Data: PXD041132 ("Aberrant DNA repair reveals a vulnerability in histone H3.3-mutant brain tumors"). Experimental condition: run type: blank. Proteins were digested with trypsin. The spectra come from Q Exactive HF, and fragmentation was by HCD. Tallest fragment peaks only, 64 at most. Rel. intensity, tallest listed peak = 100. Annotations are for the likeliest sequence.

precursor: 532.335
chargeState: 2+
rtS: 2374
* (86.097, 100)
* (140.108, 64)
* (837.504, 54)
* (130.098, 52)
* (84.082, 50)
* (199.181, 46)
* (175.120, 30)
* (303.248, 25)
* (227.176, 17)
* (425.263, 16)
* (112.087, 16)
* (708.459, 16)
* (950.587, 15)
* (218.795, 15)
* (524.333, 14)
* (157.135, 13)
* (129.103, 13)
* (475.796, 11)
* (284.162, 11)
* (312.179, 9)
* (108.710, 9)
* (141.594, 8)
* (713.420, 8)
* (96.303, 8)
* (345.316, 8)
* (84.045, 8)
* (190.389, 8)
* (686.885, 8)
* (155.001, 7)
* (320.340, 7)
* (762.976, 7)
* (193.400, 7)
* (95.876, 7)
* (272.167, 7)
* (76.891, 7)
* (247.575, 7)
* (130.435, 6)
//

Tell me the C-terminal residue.
Arginine, written R.

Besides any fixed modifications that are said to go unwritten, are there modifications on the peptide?
Yes: propionylation on K4.

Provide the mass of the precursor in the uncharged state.
Result 1062.655 Da; calc: (m/z − 1.00728) × 2.

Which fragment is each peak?
86.097 → imm(L/I)
837.504 → y6+
199.181 → a2+
175.120 → y1+
227.176 → b2+
425.263 → y3+
112.087 → imm(R-NH3)
708.459 → y5+
950.587 → y7+
524.333 → y4+
475.796 → y7++
312.179 → y2+
84.045 → imm(E-H2O)

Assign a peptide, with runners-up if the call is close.
IIEK[+56.0262]VIHR
Est. probability: 0.90